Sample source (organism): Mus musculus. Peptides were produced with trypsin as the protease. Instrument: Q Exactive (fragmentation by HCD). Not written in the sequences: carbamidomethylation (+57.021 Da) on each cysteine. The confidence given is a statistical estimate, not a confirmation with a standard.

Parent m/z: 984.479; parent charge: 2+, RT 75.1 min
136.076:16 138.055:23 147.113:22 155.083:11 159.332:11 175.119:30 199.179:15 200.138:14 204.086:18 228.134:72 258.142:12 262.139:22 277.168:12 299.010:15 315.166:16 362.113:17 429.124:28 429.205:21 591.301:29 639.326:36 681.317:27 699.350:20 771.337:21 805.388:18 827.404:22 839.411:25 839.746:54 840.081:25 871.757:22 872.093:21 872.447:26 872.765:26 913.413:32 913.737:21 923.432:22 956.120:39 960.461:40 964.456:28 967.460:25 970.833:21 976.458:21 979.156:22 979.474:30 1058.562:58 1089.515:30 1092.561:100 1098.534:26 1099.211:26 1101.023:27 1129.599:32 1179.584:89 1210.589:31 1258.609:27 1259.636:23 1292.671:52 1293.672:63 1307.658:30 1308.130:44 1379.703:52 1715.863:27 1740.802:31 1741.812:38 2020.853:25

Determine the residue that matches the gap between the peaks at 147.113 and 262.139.
The two peaks differ by 115.026; this matches aspartate (D), residue mass 115.027.

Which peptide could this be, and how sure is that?
* VQSNCSLSPIQYLTDDK	99%

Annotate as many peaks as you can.
imm(Y)	136.08
y1	147.11
a2	200.14
b2	228.13
y2	262.14
b3	315.17
SNC internal	362.11
b4	429.21
y5	591.30
b7-H2O	771.34
y9	1092.56
y10	1179.58
y11	1292.67
y11 13C	1293.67
y12	1379.70
y15	1740.80
y15 13C	1741.81

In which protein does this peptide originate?
von Willebrand factor A domain-containing protein 5A (Vwa5a, Q99KC8), residues 195 to 211.

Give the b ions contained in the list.
b2, b3 and b4.